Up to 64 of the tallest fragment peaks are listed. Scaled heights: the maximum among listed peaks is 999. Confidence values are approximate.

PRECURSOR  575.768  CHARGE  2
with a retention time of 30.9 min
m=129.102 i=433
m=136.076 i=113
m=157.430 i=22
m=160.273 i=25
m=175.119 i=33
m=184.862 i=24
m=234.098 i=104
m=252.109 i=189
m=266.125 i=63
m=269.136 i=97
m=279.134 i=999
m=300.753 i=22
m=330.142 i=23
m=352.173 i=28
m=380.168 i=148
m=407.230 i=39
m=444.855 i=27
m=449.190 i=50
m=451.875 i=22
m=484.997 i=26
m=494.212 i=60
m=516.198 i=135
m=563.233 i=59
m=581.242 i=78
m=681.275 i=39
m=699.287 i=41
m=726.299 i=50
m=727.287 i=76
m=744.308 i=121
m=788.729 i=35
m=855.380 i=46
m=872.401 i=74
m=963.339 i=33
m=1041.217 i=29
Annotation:
imm Y 136.08
b3-H2O 234.10
b3 252.11
internal HQ 266.13
y2 279.13
internal QNS 330.14
a4 352.17
b4 380.17
y3 407.23
b5 494.21
b6-H2O 563.23
b6 581.24
b7-H2O 726.30
b7 744.31
b8-NH3 855.38
b8 872.40
Plausible peptides:
- GGHQNSYKPY (prob. 99%)
PTMs: none | Chemical formula: C51H71N15O16 | From protein: Heterogeneous nuclear ribonucleoprotein D0 (HNRNPD, Q14103) | Protein positions: 346-355 | Organism: Homo sapiens | Neutral mass: 1149.521 Da | Stretches of unproven order: G1-H3, P9-Y10

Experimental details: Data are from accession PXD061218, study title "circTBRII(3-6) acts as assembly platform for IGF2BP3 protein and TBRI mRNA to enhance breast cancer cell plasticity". This one is from Homo sapiens. Experimental condition: strain: MDA-MB-231; material: cell lysate; extract: RNA pull-down with biotinylated antisense probe, on-bead tryptic digest. Proteins were proteolysed with trypsin. MS/MS on Orbitrap Exploris 480, fragmentation by HCD.